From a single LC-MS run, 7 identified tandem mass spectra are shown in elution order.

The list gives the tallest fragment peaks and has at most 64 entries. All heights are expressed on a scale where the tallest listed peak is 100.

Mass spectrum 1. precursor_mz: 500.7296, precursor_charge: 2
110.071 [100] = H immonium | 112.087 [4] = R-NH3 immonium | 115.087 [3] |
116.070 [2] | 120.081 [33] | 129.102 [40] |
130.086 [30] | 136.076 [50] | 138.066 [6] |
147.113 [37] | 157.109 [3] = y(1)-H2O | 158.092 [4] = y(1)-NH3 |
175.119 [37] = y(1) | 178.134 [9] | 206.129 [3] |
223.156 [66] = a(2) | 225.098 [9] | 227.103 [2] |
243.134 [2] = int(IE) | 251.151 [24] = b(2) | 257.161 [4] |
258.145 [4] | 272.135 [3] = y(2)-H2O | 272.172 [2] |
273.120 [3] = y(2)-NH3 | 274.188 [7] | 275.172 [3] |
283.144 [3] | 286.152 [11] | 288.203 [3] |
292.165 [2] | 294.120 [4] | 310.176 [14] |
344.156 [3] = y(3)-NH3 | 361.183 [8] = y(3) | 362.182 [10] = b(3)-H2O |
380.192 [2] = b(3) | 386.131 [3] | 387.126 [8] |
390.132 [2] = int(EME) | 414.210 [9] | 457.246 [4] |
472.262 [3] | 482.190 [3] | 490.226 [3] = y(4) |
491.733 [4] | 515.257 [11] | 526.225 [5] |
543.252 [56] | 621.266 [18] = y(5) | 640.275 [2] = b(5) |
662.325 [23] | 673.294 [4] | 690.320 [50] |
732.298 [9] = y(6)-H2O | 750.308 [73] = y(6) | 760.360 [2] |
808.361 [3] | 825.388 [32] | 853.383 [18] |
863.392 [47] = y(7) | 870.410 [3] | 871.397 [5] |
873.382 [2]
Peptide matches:
1) HIEMEADR, 99%

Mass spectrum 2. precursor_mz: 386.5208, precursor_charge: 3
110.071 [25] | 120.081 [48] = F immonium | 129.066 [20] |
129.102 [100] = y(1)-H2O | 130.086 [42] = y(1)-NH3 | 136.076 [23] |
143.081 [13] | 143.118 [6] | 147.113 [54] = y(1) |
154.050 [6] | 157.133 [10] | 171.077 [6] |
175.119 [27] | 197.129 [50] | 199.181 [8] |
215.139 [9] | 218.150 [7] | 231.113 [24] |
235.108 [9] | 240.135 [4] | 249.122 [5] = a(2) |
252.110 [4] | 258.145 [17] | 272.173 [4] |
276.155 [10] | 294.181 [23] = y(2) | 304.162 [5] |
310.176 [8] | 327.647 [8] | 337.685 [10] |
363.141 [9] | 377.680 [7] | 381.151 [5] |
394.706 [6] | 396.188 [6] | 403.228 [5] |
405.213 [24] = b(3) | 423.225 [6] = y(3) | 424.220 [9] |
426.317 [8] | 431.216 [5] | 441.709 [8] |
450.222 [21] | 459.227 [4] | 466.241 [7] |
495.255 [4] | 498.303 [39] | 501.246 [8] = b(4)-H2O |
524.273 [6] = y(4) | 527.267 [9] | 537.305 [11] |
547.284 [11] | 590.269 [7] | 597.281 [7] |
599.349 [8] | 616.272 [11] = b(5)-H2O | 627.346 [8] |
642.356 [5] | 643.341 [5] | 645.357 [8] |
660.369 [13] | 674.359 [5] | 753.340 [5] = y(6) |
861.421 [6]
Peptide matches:
1) EFKNDTEFK, 95%

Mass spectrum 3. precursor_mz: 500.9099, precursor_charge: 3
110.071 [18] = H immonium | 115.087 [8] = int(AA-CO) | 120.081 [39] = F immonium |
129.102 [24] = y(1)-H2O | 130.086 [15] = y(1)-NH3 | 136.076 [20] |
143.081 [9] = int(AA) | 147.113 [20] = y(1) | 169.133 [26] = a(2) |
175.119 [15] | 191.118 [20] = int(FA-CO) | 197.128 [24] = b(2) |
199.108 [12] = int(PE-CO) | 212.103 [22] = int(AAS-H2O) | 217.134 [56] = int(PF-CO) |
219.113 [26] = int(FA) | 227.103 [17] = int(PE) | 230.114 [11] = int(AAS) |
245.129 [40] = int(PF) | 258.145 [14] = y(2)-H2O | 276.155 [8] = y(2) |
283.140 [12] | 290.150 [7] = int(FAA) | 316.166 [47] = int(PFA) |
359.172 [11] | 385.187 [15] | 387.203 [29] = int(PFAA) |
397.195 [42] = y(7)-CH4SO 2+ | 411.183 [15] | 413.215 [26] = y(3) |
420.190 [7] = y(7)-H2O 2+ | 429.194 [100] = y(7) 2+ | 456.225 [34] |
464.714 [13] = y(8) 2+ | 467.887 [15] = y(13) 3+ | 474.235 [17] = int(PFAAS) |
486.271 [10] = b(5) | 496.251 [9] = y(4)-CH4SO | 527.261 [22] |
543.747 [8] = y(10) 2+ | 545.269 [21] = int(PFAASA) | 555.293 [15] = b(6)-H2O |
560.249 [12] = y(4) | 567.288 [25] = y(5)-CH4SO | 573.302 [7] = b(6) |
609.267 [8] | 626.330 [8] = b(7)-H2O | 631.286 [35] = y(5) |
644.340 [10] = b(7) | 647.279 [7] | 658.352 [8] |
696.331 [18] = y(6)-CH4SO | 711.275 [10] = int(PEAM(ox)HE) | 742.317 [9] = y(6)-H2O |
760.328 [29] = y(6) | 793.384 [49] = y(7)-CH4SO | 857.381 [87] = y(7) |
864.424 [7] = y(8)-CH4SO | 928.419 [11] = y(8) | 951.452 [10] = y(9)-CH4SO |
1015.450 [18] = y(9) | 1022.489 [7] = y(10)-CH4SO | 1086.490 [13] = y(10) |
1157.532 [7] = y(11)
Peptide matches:
1) VPFAASAPEAM(ox)HEK, 99%

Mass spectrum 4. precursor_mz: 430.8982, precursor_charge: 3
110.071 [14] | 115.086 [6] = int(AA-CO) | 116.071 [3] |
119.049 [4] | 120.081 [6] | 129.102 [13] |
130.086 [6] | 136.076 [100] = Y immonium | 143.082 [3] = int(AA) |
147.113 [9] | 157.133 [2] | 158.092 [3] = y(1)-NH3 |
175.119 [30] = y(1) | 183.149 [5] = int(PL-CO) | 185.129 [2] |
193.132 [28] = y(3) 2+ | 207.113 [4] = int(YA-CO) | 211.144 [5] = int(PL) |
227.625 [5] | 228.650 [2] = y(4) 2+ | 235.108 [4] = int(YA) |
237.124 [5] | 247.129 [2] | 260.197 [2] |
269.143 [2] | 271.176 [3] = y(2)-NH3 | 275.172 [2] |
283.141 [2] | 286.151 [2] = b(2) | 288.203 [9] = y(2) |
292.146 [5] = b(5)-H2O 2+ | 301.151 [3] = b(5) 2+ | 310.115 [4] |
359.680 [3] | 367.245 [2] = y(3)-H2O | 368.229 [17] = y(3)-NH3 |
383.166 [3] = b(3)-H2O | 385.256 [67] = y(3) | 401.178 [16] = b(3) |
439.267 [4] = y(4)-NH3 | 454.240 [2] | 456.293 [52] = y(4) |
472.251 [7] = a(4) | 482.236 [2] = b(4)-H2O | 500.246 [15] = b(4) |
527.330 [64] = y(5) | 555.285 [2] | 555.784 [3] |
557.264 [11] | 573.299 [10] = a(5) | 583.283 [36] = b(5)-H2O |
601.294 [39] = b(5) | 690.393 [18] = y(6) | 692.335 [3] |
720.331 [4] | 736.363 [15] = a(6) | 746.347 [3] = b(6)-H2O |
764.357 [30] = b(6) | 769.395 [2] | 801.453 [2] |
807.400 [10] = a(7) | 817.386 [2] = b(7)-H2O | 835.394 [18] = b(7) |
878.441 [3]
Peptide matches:
1) ERDVTYAAPLR, 99%

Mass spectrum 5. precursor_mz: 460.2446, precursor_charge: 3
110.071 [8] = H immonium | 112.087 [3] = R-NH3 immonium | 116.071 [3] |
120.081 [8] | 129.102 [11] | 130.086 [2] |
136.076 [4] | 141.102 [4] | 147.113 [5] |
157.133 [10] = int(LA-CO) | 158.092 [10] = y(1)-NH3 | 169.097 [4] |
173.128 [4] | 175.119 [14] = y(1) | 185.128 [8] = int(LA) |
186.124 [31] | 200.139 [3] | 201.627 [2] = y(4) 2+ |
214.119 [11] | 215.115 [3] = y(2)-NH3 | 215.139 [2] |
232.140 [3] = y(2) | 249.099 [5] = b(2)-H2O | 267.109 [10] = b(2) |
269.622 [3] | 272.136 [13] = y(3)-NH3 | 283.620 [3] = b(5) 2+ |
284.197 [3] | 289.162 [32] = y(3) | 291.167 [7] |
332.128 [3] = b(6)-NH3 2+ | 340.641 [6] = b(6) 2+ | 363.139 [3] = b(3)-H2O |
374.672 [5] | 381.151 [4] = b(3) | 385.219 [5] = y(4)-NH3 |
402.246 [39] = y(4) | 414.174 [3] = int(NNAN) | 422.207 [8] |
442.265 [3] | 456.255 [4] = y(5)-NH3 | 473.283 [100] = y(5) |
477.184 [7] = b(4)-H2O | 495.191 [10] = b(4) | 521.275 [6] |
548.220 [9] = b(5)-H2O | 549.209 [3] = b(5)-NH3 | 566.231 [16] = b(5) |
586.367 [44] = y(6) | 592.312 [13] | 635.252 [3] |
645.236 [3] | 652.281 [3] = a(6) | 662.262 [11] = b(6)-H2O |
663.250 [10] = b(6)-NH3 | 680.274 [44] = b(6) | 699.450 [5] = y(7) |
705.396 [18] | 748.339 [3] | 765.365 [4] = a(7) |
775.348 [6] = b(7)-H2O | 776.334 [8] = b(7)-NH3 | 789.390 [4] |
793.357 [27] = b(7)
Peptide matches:
1) EHNNANILALGGR, 99%

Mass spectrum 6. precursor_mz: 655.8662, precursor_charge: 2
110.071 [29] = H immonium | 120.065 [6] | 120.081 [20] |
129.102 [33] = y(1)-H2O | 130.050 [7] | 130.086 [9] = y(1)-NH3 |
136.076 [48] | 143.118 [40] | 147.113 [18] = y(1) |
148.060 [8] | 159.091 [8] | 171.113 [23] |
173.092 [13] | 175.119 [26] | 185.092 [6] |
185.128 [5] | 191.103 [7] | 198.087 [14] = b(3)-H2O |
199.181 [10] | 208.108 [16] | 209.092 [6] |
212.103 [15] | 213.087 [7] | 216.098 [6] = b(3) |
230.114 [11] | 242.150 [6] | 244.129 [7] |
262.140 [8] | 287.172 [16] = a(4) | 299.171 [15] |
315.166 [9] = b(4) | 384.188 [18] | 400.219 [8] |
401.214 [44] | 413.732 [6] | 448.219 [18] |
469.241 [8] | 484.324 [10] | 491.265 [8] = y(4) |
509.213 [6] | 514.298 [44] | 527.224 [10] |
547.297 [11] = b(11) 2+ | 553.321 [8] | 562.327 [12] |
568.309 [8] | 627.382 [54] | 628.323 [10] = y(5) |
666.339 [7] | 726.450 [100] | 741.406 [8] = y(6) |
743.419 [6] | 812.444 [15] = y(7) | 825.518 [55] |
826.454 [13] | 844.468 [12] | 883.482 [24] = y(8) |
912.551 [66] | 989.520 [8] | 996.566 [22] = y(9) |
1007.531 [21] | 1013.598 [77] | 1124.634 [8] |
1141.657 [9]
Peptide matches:
1) ASGVLAALHC(cam)LAK, 99%

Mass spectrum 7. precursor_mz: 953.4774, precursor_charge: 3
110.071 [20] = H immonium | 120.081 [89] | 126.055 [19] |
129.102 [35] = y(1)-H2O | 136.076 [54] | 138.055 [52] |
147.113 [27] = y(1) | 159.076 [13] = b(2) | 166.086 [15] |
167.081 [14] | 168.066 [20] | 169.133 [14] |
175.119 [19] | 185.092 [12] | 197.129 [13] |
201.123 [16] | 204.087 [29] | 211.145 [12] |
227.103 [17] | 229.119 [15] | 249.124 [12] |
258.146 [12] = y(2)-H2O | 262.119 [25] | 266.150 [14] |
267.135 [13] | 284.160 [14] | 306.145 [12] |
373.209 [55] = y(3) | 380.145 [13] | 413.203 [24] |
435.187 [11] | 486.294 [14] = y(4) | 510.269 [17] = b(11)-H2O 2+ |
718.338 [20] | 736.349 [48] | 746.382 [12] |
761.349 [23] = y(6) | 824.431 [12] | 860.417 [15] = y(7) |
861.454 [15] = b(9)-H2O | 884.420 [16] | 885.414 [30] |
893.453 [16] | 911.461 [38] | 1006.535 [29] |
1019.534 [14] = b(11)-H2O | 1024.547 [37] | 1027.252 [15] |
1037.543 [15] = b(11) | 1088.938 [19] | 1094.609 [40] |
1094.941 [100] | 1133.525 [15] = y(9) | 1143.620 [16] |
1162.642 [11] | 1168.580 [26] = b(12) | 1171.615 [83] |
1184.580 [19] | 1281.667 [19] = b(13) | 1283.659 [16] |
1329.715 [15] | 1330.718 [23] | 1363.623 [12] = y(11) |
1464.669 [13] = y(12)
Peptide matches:
1) SALQHAASISAMLLTTEC(cam)LVC(cam)DLPEK, 90%

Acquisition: The enzyme used for digestion was trypsin. Instrument and fragmentation method: Orbitrap Exploris 480, HCD.